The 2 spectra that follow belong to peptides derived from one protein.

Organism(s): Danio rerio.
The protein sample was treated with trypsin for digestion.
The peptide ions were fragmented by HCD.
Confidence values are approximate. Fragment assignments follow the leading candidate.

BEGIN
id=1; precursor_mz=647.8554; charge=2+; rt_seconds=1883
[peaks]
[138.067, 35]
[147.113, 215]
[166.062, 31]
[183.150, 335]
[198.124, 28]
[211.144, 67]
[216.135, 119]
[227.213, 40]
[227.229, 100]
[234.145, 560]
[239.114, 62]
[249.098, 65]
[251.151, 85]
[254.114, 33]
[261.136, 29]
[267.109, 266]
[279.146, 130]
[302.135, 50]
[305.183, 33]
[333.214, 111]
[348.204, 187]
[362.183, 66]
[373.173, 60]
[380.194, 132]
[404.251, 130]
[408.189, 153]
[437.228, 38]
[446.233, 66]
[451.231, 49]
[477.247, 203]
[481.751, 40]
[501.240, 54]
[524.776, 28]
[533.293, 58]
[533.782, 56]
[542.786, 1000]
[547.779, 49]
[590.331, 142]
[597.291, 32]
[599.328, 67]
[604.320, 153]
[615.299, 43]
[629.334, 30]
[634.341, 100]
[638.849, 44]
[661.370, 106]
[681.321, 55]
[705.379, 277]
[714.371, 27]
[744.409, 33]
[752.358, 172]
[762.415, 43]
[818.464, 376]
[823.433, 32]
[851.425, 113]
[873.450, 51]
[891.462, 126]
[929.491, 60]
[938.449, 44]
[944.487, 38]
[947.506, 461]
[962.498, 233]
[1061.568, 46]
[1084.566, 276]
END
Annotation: {"y1 +K": 147.113, "y2 +S": 234.145, "y3 +V": 333.214, "y4 +A": 404.251, "y5 +E": 533.293, "y6 +T": 634.341, "y7 +A": 705.379, "y8 +I": 818.464, "y9 +E": 947.506, "y10 +H": 1084.566, "y10 2+": 542.786, "y11 2+ +I": 599.328, "b2 +PI": 211.144, "b3 +H": 348.204, "b4 +E": 477.247, "b5 +I": 590.331, "b6 +A": 661.370, "b7 +T": 762.415, "b8 +E": 891.462, "b8 2+": 446.233, "b9 +A": 962.498, "b9 2+": 481.751, "b10 +V": 1061.568, "y2-H2O": 216.135, "y9-H2O": 929.491, "y10-H2O 2+": 533.782, "b7-H2O": 744.409, "b8-H2O": 873.450, "b8-H2O 2+": 437.228, "b9-H2O": 944.487, "a2": 183.150, "parent-H2O 2+": 638.849, "internal HE-CO": 239.114, "internal HE-H2O": 249.098, "internal IH": 251.151, "internal HE": 267.109, "internal ATE": 302.135, "internal IHE-H2O": 362.183, "internal ATEA": 373.173, "internal IHE": 380.194, "internal HEIA": 451.231}
Sequences that fit:
1) PIHEIATEAVSK - 0.99

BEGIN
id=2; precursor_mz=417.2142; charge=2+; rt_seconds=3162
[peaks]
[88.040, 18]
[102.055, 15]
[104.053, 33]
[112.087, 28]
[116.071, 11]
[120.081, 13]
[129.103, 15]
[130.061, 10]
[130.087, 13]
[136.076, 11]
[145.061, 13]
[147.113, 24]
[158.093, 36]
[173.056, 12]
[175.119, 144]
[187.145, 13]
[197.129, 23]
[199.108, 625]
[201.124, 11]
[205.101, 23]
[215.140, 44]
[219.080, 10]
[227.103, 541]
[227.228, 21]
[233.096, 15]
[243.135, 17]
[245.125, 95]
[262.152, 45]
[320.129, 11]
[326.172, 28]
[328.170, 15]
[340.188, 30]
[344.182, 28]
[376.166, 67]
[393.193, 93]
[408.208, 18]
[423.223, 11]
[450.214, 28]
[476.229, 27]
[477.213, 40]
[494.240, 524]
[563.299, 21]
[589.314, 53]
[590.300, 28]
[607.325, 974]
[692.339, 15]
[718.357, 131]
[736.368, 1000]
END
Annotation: {"y1 +R": 175.119, "y2 +S": 262.152, "y3 +M": 393.193, "y4 +T": 494.240, "y5 +I": 607.325, "y6 +E": 736.368, "b2 +PE": 227.103, "b3 +I": 340.188, "y1-NH3": 158.093, "y2-NH3": 245.125, "y3-NH3": 376.166, "y4-H2O": 476.229, "y4-NH3": 477.213, "y5-H2O": 589.314, "y5-NH3": 590.300, "y6-H2O": 718.357, "b4-H2O": 423.223, "a2": 199.108, "parent-H2O 2+": 408.208, "internal IT-CO": 187.145, "internal IT-H2O": 197.129, "internal TM-CO": 205.101, "internal IT": 215.140, "internal MS": 219.080, "internal TM": 233.096, "internal EI": 243.135, "internal TMS": 320.129, "internal EIT-H2O": 326.172, "internal EIT": 344.182, "immonium E": 102.055, "immonium M": 104.053, "immonium R-NH3": 112.087}
Sequences that fit:
1) PEITMSR - 0.99

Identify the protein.
Vitellogenin 4 precursor (vtg4, A0A8M1NAN4).

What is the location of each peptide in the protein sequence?
PIHEIATEAVSK (460-471), PEITMSR (1318-1324).

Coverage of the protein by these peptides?
1% of the sequence (19 out of 1358 residues).